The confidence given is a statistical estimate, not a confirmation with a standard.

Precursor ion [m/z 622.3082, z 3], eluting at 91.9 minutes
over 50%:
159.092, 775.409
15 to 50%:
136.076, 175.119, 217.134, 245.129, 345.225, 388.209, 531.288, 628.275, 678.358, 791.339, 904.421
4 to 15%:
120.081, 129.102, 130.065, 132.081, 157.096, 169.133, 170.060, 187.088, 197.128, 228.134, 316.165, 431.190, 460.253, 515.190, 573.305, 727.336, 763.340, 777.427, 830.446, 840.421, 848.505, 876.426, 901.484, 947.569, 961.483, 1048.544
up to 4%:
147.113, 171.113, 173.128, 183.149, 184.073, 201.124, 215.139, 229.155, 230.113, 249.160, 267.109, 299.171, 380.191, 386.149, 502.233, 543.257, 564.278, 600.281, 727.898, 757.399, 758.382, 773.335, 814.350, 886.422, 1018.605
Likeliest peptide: TM(ox)HELYLWPFADAVR
Est. probability: 0.99
Precursor error: +2.7 ppm
Source protein: beta-glucosidase (BGL4, A0ABP0DKD7)
Measured neutral mass: 1863.903 Da
Peaks accounted for: 120.081 immonium F, 136.076 immonium Y, 159.092 immonium W, 171.113 internal AV, 175.119 y(1), 217.134 internal PF-CO, 245.129 internal PF, 267.109 internal HE, 316.165 internal PFA, 345.225 y(3), 380.191 internal HEL, 386.149 b(3), 388.209 y(7) 2+, 431.190 internal PFAD, 460.253 y(4), 515.190 b(4), 531.288 y(5), 543.257 internal HELY, 564.278 b(5)-CH4SO, 600.281 a(5), 628.275 b(5), 678.358 y(6), 727.336 b(6)-CH4SO, 757.399 y(7)-H2O, 758.382 y(7)-NH3, 763.340 a(6), 773.335 b(6)-H2O, 775.409 y(7), 791.339 b(6), 840.421 b(7)-CH4SO, 876.426 a(7), 904.421 b(7), 961.483 y(8)

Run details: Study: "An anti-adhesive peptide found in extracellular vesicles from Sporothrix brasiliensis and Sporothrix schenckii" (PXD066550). Sample source (organism): Sporothrix sp. Enzyme used for proteolysis: trypsin. The peptide ions were fragmented by HCD; the mass spectrometer was Orbitrap Exploris 480.